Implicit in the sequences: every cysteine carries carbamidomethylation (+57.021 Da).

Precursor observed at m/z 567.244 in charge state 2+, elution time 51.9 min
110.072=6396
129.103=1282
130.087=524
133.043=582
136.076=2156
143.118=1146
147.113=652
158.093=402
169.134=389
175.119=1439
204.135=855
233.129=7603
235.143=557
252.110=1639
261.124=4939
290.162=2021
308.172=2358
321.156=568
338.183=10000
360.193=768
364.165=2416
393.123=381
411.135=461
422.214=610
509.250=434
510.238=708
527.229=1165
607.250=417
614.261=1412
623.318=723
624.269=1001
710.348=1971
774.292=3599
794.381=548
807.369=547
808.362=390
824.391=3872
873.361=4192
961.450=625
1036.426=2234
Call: PYVCSYCGK
Match confidence: 99%
Other contenders: none close
Modified residues: only the fixed ones; Molecular formula: C49H72N12O15S2; Intensity explained: 48%; From protein: Zinc finger protein 623 (ZNF623, O75123); Organism: Homo sapiens; Order not shown by the fragments: none
Peak annotations:
ion	m/z
y1	147.11
y2	204.14
y3	364.17
y4	527.23
y5	614.26
y6	774.29
y7	873.36
y8	1036.43
b2	261.12
b3	360.19
b5	607.25
y1-H2O	129.10
y1-NH3	130.09
a2	233.13
internal-CSY-H2O	393.12
internal-CSY	411.14
immonium C(cam)	133.04
immonium Y	136.08
Likely interfering peptide: GIHNSIGDYR [z=2] - y1 175.12, b3 308.17, y2 338.18, b4 422.21, b5 509.25, y5 623.32, y6 710.35, b8 794.38, y7 824.39, y8 961.45

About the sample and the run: The sample originates from Homo sapiens. The sample: strain: HEK293T; material: cells; method: Q Exactive, data-dependent MS/MS. Proteins were cut into peptides with trypsin. MS2 fragmentation method: HCD.